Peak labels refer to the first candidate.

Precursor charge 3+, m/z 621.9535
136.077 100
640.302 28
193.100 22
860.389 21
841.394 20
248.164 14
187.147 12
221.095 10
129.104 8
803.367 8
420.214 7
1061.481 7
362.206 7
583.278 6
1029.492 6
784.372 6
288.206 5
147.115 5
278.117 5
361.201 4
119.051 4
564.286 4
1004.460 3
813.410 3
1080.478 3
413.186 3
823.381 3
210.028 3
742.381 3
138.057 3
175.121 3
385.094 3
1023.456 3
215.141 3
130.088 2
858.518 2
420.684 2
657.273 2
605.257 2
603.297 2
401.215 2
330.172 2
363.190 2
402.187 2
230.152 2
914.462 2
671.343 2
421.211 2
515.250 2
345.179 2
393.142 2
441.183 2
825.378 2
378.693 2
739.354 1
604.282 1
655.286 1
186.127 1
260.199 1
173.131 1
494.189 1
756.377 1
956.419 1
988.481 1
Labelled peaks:
147.115 → y1+
248.164 → y2+
363.190 → y3+
420.214 → y4+
583.278 → y5+
640.302 → y6+
803.367 → y7+
402.187 → y7++
860.389 → y8+
1023.456 → y9+
1080.478 → y10+
186.127 → b2+
401.215 → b5+
564.286 → b6+
784.372 → b8+
841.394 → b9+
1004.460 → b10+
1061.481 → b11+
129.104 → y1-H2O+
130.088 → y1-NH3+
230.152 → y2-H2O+
345.179 → y3-H2O+
603.297 → b7-H2O+
604.282 → b7-NH3+
823.381 → b9-H2O+
756.377 → a8+
193.100 → int(GY-CO)
221.095 → int(GY)
278.117 → int(GYG)
393.142 → int(GYGD)
441.183 → int(GYGY)
136.077 → imm(Y)
Proposed sequence: KGSAGYGYGYGYGYGDTK - very strong
PTMs: none | Elemental formula: C85H114N20O28 | Calculated mass: 1862.8111 Da | Error: +14.8 ppm | Intensity explained: 77% | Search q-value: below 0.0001 | Species: Leuconostoc gasicomitatum

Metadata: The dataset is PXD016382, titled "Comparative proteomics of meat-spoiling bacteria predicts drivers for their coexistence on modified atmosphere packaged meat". Sample conditions: material: bacterial cells; medium: meat simulation medium; time: exponential growth phase. Protein digestion was performed with trypsin. Fragment spectra were generated by HCD and measured on Q Exactive HF-X.